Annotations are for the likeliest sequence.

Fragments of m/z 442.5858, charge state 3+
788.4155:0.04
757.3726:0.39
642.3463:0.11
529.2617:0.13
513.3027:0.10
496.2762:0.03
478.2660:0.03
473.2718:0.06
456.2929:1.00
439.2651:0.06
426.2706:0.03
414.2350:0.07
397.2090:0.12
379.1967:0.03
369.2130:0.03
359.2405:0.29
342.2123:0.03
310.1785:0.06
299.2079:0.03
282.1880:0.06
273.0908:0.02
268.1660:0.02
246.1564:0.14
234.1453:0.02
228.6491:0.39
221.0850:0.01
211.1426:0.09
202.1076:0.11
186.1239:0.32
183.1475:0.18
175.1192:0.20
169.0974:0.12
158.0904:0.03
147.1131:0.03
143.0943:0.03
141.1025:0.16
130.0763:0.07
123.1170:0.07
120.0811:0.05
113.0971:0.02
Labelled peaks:
175.1192	y(1)
246.1564	y(2)
359.2405	y(3)
456.2929	y(4)
228.6491	y(4) 2+
414.2350	b(3)
513.3027	b(4)
642.3463	b(5)
757.3726	b(6)
158.0904	y(1)-NH3
342.2123	y(3)-NH3
439.2651	y(4)-NH3
397.2090	b(3)-NH3
496.2762	b(4)-NH3
183.1475	int. IP-CO
211.1426	int. IP
Ranking:
#1 (cam)-DLKVEDIPLAR (low, 45%)
#2 DLK(cam)VEDIPLAR (very low, 25%)

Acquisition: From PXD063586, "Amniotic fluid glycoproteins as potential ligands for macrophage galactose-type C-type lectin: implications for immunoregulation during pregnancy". Organism: Homo sapiens. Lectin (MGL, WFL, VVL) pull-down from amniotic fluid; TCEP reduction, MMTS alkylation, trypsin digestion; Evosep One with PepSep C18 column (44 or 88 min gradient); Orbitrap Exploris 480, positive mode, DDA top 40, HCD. Recorded for this sample: material: amniotic fluid. The protease here was trypsin. The instrument was Orbitrap Exploris 480.